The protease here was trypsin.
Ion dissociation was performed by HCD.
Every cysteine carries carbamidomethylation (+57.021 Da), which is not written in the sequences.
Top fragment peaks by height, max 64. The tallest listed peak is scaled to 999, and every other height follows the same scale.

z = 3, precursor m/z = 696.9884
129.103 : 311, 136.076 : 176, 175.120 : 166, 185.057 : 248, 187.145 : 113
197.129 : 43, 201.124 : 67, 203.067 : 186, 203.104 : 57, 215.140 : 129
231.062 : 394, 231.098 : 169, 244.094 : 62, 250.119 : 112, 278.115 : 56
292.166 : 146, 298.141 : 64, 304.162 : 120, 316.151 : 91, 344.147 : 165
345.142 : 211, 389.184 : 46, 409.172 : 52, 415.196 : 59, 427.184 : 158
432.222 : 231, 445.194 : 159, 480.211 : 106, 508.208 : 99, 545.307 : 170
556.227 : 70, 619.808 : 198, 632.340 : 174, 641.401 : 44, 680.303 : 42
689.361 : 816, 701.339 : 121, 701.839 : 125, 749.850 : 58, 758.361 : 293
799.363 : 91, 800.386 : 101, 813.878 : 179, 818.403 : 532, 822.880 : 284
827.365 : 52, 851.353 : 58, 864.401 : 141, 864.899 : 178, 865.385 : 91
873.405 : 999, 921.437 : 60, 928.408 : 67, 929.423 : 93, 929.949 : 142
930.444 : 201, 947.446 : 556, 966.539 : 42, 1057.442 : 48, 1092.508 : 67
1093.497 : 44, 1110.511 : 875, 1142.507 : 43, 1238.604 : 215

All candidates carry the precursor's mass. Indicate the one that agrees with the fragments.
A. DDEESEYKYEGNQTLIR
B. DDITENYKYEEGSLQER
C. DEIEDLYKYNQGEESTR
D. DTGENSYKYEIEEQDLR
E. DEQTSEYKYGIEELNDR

Answer: B
The b and y ions that match come to 3 for A, 21 for B, 2 for C, 1 for D and 1 for E.

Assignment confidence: 99%
Fragment ions:
175.12 → y1
304.16 → y2
432.22 → y3
545.31 → y4
632.34 → y5
689.36 → y6
818.40 → y7
947.45 → y8
1110.51 → y9
1238.60 → y10
619.81 → y10++
701.34 → y11++
758.36 → y12++
822.88 → y13++
873.41 → y14++
929.95 → y15++
231.06 → b2
344.15 → b3
445.19 → b4
851.35 → b7
1142.51 → b9
415.20 → y3-NH3
800.39 → y7-H2O
1092.51 → y9-H2O
749.85 → y12-NH3++
813.88 → y13-H2O++
864.40 → y14-H2O++
864.90 → y14-NH3++
921.44 → y15-NH3++
427.18 → b4-H2O
556.23 → b5-H2O
203.07 → a2
316.15 → a3
187.15 → int. IT-CO
197.13 → int. IT-H2O
201.12 → int. SL
203.10 → int. TE-CO
215.14 → int. IT
231.10 → int. TE
244.09 → int. EN
250.12 → int. NY-CO
278.12 → int. NY
292.17 → int. YK
345.14 → int. TEN
508.21 → int. TENY
136.08 → Y immonium
701.84 → y11++ M+1
930.44 → y15++ M+1